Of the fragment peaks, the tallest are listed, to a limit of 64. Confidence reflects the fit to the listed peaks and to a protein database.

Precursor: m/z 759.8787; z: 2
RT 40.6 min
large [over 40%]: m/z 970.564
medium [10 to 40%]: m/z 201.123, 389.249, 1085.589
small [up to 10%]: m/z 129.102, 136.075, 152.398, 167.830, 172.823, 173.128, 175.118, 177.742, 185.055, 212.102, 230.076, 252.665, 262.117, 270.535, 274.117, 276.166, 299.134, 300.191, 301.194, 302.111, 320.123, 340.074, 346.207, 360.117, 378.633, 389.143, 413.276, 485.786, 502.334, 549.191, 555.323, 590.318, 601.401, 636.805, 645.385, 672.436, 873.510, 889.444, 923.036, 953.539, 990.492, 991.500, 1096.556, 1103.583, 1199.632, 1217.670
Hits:
1. DGFNDPNSAVILTR (99%)
Molecular formula: C65H103N19O23
Precursor error: -3.0 ppm
Backbone bonds with an ion: 10 of 13
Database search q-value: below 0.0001
Protein match: Hypothetical lipoprotein (Fjoh_1342, A5FK97)
Residues: 369-382
Residues the ladder does not order: D1-F3, N7-S8
Ions assigned:
175.118	y1
212.102	internal-PN
230.076	internal-ND
262.117	internal-FN
276.166	y2
299.134	internal-PNS
302.111	b3-18
320.123	b3
389.249	y3
485.786	y9^2+
502.334	y4
549.191	b5
601.401	y5
672.436	y6
873.510	y8
953.539	y9-17
970.564	y9
1085.589	y10
1199.632	y11

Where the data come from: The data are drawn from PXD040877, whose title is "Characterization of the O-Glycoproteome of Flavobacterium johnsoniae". This sample is of Flavobacterium johnsoniae UW101 origin. Sample details: strain: UW101; extract: SDS-PAGE gel bands, trypsin digest. Enzymatic digestion was performed using trypsin. The measurements were made on Orbitrap Fusion Lumos.